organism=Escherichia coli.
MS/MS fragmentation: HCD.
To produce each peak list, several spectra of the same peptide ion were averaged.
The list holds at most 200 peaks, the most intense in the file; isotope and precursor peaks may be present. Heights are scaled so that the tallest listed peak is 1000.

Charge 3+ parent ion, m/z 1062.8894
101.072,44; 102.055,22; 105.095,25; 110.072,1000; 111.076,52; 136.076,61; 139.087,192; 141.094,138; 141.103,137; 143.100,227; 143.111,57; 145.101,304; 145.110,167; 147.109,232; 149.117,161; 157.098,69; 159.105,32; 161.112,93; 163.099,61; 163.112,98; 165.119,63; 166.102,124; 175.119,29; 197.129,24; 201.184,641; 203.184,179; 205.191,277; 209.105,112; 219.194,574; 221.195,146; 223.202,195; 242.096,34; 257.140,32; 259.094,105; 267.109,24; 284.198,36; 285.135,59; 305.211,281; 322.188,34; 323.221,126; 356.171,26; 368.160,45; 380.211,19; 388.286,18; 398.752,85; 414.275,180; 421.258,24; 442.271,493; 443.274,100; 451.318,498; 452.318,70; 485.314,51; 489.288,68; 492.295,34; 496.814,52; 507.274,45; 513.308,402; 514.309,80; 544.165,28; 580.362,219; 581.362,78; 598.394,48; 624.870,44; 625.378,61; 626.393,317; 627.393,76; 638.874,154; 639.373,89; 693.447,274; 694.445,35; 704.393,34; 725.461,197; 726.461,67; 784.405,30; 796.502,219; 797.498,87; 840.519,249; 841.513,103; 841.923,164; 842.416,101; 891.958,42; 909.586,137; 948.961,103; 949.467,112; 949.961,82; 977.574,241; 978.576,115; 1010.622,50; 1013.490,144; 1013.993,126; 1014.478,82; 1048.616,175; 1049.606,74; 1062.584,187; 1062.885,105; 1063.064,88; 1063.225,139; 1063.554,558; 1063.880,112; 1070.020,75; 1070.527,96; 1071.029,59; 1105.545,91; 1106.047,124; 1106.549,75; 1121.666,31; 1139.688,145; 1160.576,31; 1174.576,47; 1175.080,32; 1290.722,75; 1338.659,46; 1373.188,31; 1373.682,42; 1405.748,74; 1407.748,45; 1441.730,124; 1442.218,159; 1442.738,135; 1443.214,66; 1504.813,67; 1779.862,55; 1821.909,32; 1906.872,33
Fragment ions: {"102.055": "Imm-E", "110.072": "Imm-H", "111.076": "Imm-H isotope", "209.105": "internal AH", "257.140": "internal HF-CO", "267.109": "internal EH", "284.198": "internal AIV", "285.135": "internal HF", "305.211": "whole tag", "322.188": "internal LAH", "356.171": "internal AHF", "368.160": "internal TEH", "398.752": "b5++", "414.275": "a1", "442.271": "b1", "443.274": "b1 isotope", "451.318": "y1", "452.318": "y1 isotope", "485.314": "a2", "489.288": "y5++", "496.814": "b7-H2O++", "513.308": "b2", "514.309": "b2 isotope", "544.165": "internal HMC[Carbamidomethyl]D", "580.362": "y2", "581.362": "y2 isotope", "598.394": "a3", "626.393": "b3", "627.393": "b3 isotope", "638.874": "b9++", "639.373": "b9++ isotope", "693.447": "y3", "694.445": "y3 isotope", "704.393": "b10++", "725.461": "b4", "726.461": "b4 isotope", "784.405": "b11++", "796.502": "b5", "797.498": "b5 isotope", "840.519": "y4", "841.513": "y4 isotope", "841.923": "b12++", "842.416": "b12++ isotope", "909.586": "b6", "948.961": "b14++", "949.467": "b14++ isotope", "949.961": "b14++ 2nd isotope", "977.574": "y5", "978.576": "y5 isotope", "1010.622": "b7", "1013.490": "b15++", "1013.993": "b15++ isotope", "1014.478": "b15++ 2nd isotope", "1048.616": "y6", "1049.606": "y6 isotope", "1062.885": "parent+++", "1063.225": "parent+++ isotope", "1070.020": "b16++", "1070.527": "b16++ isotope", "1071.029": "b16++ 2nd isotope", "1105.545": "b17++", "1106.047": "b17++ isotope", "1106.549": "b17++ 2nd isotope", "1121.666": "b8-H2O", "1139.688": "b8", "1290.722": "y8", "1373.188": "y21++", "1373.682": "y21++ isotope", "1405.748": "y9", "1407.748": "b10", "1504.813": "y10", "1779.862": "y12"}
Suggested sequence: [iTRAQ8plex]-HAIVAITEHMC[Carbamidomethyl]DVDELAHFIEK[iTRAQ8plex] (99%)
Modifications: an iTRAQ 8-plex tag on the N-terminus, carbamidomethylation on C11 and an iTRAQ 8-plex tag on K22; Share of listed intensity explained: 58%; Backbone bonds with an ion: 21 of 21; Source protein: ATP-dependent 6-phosphofructokinase isozyme 1 (pfkA, P0A796); Protein positions: 216-237; Order not fixed by the main ion series: none